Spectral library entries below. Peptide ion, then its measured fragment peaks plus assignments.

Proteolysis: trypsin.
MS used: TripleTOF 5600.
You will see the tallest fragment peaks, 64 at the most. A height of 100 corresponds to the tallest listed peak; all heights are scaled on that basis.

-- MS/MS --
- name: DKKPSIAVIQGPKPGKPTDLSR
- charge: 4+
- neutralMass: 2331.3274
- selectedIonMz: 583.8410
#mass	RelativeIntensity	Annotation
110.071	10.68
115.086	6.05
129.102	55.66
157.098	10.59	b(4)^3
175.120	7.57	y(1)
185.089	12.10
201.125	6.05	internal SI
209.098	15.12
226.120	21.18	b(2)-H2O
226.153	19.68
244.129	15.12	b(2)
272.156	9.08
276.153	8.82
283.175	27.22	internal GPK
284.194	11.83
298.183	7.56
341.203	7.56
344.686	10.59	y(6)^2
369.212	18.24	internal PSIA
372.226	10.59	b(3)
375.235	47.51	y(3)
406.257	7.56
468.274	10.59	b(9)-NH3^2
472.261	6.05	y(4)-H2O
490.257	12.56	y(4)
555.328	6.05	y(16)^3
565.344	10.59
591.313	20.90	y(5)
592.305	10.59
626.862	15.12	y(12)^2
654.377	28.78	y(19)^3
654.721	10.68
676.386	12.10
682.374	12.10	y(13)-NH3^2
688.357	39.82	y(6)
690.877	12.10	y(13)^2
740.438	7.65	b(7)
747.423	9.17	y(14)^2
747.943	12.10
796.973	9.08	y(15)^2
797.453	10.59
832.487	9.08	y(16)^2
832.975	7.56
839.508	11.77	b(8)
873.482	6.05	y(8)
889.014	6.05	y(17)^2
889.528	7.56
932.549	4.54	y(18)^2
933.026	10.59
952.530	6.06	y(9)-H2O
953.511	15.12	y(9)-NH3
970.527	100.00	y(9)
997.425	3.03
1020.447	3.03
1035.459	3.03
1098.626	4.54	y(10)
1099.650	3.03
1119.698	3.03
1176.725	4.54
1195.716	3.03
1252.676	6.05
1273.748	7.56
1363.723	4.09	y(13)-NH3
2332.338	64.84	p
Reliability: 0.98

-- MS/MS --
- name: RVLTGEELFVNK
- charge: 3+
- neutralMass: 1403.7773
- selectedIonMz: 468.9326
#mass	RelativeIntensity	Annotation
102.056	26.61	E immonium
112.087	8.54	R-NH3 immonium
120.081	56.74	b(2)-NH3^2
129.102	28.49	y(1)-H2O
130.049	7.59
130.086	8.51	y(1)-NH3
147.113	10.24	y(1)
157.106	11.26
159.077	5.91	internal TG
169.134	6.54
170.045	4.62
187.071	9.96	internal GE
197.128	8.94	internal LT-H2O
209.092	16.13
211.155	54.98
215.137	12.90	internal LT
219.149	20.06	internal FV-CO
226.118	22.77
228.181	24.46	a(2)
233.165	14.12
239.150	15.03	b(2)-NH3
241.081	6.74
243.139	12.43
244.129	23.25	y(2)-NH3
247.143	9.48	internal FV
256.176	26.49	b(2)
261.156	73.24	y(2)
288.117	5.00	internal TGE
298.103	4.68
341.265	25.78	a(3)
343.196	4.62	y(3)-NH3
352.232	5.72	b(3)-NH3
360.224	42.02	y(3)
361.187	5.33	internal FVN
369.261	28.34	b(3)
372.192	7.92	internal ELF-H2O
390.203	5.47	internal ELF
425.287	5.94
426.282	10.43
435.273	4.80
442.313	13.33
452.299	21.57	b(4)-H2O
455.310	5.01
483.304	11.44
499.335	17.98	a(5)
507.291	72.36	y(4)
509.320	6.38	b(5)-H2O
510.305	6.81	b(5)-NH3
527.329	61.38	b(5)
584.349	5.50
611.351	19.57
620.375	34.08	y(5)
628.378	48.54	a(6)
639.350	8.17	b(6)-NH3
656.370	88.33	b(6)
731.406	9.75	y(6)-H2O
739.408	5.46
740.395	12.56
749.417	23.93	y(6)
757.420	47.68	a(7)
767.401	11.37	b(7)-H2O
785.415	100.00	b(7)
870.502	6.41	a(8)
898.500	18.47	b(8)
Reliability: 0.99

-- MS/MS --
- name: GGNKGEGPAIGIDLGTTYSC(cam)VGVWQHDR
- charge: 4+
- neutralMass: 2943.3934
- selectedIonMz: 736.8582
#mass	RelativeIntensity	Annotation
110.070	7.57	H immonium
120.078	15.15
136.077	7.57	Y immonium
141.064	7.57
159.085	7.57
169.092	7.57
171.112	15.15	internal IG
175.119	11.36	y(1)
201.122	15.15
221.097	7.57
224.107	11.36
226.123	15.15
253.094	11.36	internal HD
282.181	11.36	internal PAI
286.142	22.73
337.147	11.36
342.193	15.37
370.695	11.38
371.229	11.36
394.177	11.36
399.222	34.08	internal IGID
414.202	15.37	b(5)
427.224	34.28
500.255	11.36
525.257	18.95
526.288	11.36	b(12)^2
540.256	15.15
543.246	15.15	b(6)
555.261	26.51	y(4)
565.239	15.15
679.323	19.43	b(8)-H2O
703.835	15.15
704.308	18.95
741.340	75.78	y(5)
750.351	15.15	b(9)-H2O
751.303	18.95
768.355	100.00	b(9)
804.871	26.51	y(13)^2
824.362	26.54	y(14)-H2O^2
825.388	22.73
833.383	53.27	y(14)^2
833.875	41.67
840.399	36.38	y(6)
881.445	58.15	b(10)
889.922	18.95	y(15)^2
897.428	75.78	y(7)
938.464	66.94	b(11)
947.423	83.35	y(16)^2
947.954	22.73
996.506	26.51	y(8)
997.478	15.15
1023.475	15.37	y(18)-H2O^2
1032.486	22.74	y(18)^2
1032.972	22.73
1051.539	18.95	b(12)
1156.567	18.95
1157.520	15.16
1166.586	7.79	b(13)
1226.564	11.36
1243.568	53.27	y(10)
1244.553	15.15
1406.656	11.36	y(26)-H2O^2
1665.736	8.92	y(14)
2006.942	15.15	y(17)
Reliability: 0.99

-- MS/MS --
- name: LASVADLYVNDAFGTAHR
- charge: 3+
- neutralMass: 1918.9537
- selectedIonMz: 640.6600
#mass	RelativeIntensity	Annotation
110.072	12.63	H immonium
120.081	7.78	F immonium
136.075	19.43	Y immonium
157.133	34.25	a(2)
159.114	17.49	internal SV-CO
175.118	12.18	y(1)
185.127	22.38	b(2)
187.109	11.18	internal SV
201.124	6.81	internal DL-CO
229.118	8.28	internal DL
230.077	7.29	internal ND
235.141	11.66
240.132	10.21	internal ASV-H2O
252.143	11.66
254.150	31.91	b(3)-H2O
258.145	10.93	internal ASV
272.163	17.18	b(3)
286.141	11.18	internal VAD
295.152	8.97	y(2)-NH3
300.157	19.95	internal ADL
301.119	8.26
312.182	13.75	y(2)
325.225	9.26
329.151	6.43
343.235	11.18	a(4)
353.217	14.09	b(4)-H2O
355.160	13.00
371.222	7.32	b(4)
373.173	14.40	internal SVAD
383.216	15.06	y(3)
392.185	10.24	internal DLY
468.246	16.06
471.197	7.29
484.262	14.58	y(4)
486.256	8.26
529.228	14.72
539.281	7.29	b(6)-H2O
541.284	60.50	y(5)
544.268	8.75	y(10)^2
557.285	6.85	b(6)
562.291	8.50
605.284	36.60
625.804	12.63	y(11)^2
631.311	8.26
652.358	10.12	b(7)-H2O
670.386	7.43	b(7)
688.350	68.51	y(6)
759.389	61.13	y(7)
815.435	7.87	b(8)-H2O
874.419	34.40	y(8)
903.942	15.55	y(17)^2
971.434	16.06	y(9)-NH3
988.457	100.00	y(9)
1070.508	8.92	y(10)-NH3
1087.528	62.50	y(10)
1232.575	6.56	y(11)-H2O
1250.589	56.05	y(11)
1363.692	17.49	y(12)
1478.699	8.77	y(13)
1478.713	21.86
1549.747	58.79	y(14)
1648.819	11.23	y(15)
1735.838	62.45	y(16)
1901.967	13.64
Reliability: 0.99

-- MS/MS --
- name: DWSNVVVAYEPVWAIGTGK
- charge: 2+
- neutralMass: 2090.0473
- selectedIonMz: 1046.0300
#mass	RelativeIntensity	Annotation
274.121	2.45	a(2)
301.150	2.09	internal SNV
302.115	4.55	b(2)
362.204	9.12	y(4)
383.198	1.57
389.148	1.41	b(3)
400.219	1.99	internal SNVV
454.247	3.35	internal PVWA
469.233	1.34
475.284	5.27	y(5)
485.178	3.57	b(4)-H2O
487.232	2.99	internal WSNV
499.286	1.53
503.187	3.85	b(4)
515.241	1.44
546.326	4.78	y(6)
557.235	2.71
574.260	4.16	a(5)
584.248	2.04	b(5)-H2O
585.232	4.21	b(5)-NH3
586.302	2.23
602.256	24.52	b(5)
656.305	4.26
666.287	1.92
673.329	2.70	a(6)
683.316	3.25	b(6)-H2O
684.298	5.38	b(6)-NH3
701.325	20.23	b(6)
732.406	6.17	y(7)
755.360	2.33
765.357	2.44
772.371	4.36
782.381	1.74	b(7)-H2O
783.370	5.25	b(7)-NH3
800.395	19.34	b(7)
836.398	1.79
853.425	1.51	b(8)-H2O
854.403	3.87	b(8)-NH3
871.431	18.59	b(8)
928.523	26.39	y(9)
935.427	2.16
974.528	1.78
1017.467	2.81	b(9)-NH3
1034.493	13.71	b(9)
1036.531	1.88
1037.022	7.36	p-H2O^2
1039.570	1.71	y(10)-H2O
1057.568	26.88	y(10)
1146.515	1.58	b(10)-NH3
1163.534	11.08	b(10)
1202.619	1.27	y(11)-H2O
1220.628	44.38	y(11)
1291.666	56.84	y(12)
1359.660	1.54	b(12)
1372.712	1.27	y(13)-H2O
1390.736	46.17	y(13)
1489.801	37.06	y(14)
1545.741	2.31	b(13)
1588.859	2.34	y(15)
1616.784	1.51	b(14)
1702.908	1.27	y(16)
1729.851	5.51	b(15)
1887.920	1.34	b(17)
2091.056	100.00	p
Reliability: 0.99

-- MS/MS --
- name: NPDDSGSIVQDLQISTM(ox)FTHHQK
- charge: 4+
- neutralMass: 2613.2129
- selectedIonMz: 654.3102
#mass	RelativeIntensity	Annotation
110.072	8.12	H immonium
120.081	6.49	F immonium
129.102	6.49	y(1)-H2O
152.144	14.61
201.120	11.36
213.083	8.12
226.084	8.12
229.118	14.62
242.149	8.12
244.093	8.12
255.119	11.36
258.138	9.74
266.122	11.19
275.125	11.36
293.074	11.18
294.142	8.12
309.123	8.12	b(3)-H2O
310.093	9.74
313.156	9.74
328.116	11.86	internal PDD
329.112	8.12
340.157	11.36
343.166	8.12
357.176	15.69	internal QDL
409.148	12.42
412.229	21.11	y(3)
427.145	13.09
434.221	9.42
442.191	8.12
443.190	8.12
467.147	8.22
467.219	15.09
468.209	15.98
485.207	52.05
518.269	8.12
541.201	9.75
543.244	33.03
549.282	11.36	y(4)
561.258	40.58
566.770	12.99	y(9)^2
571.287	11.95
619.297	100.00
638.206	17.09
650.338	14.71	y(5)
673.242	48.71	b(7)
687.335	14.61	y(11)^2
687.852	8.12
743.883	16.24	y(12)^2
768.310	50.39	b(8)-H2O
786.320	40.65	b(8)
797.409	9.74	y(6)
801.391	22.73	y(13)^2
801.883	16.72
885.398	13.00	b(9)
944.454	8.12	y(7)
981.460	8.73
1068.533	16.25
1132.514	13.09	y(9)
1133.551	8.12
1181.604	9.77	y(10)-CH4SO
1245.583	11.37	y(10)
1712.823	14.61	y(14)-NH3
1729.838	29.79	y(14)
1828.872	7.50	y(15)
Reliability: 0.99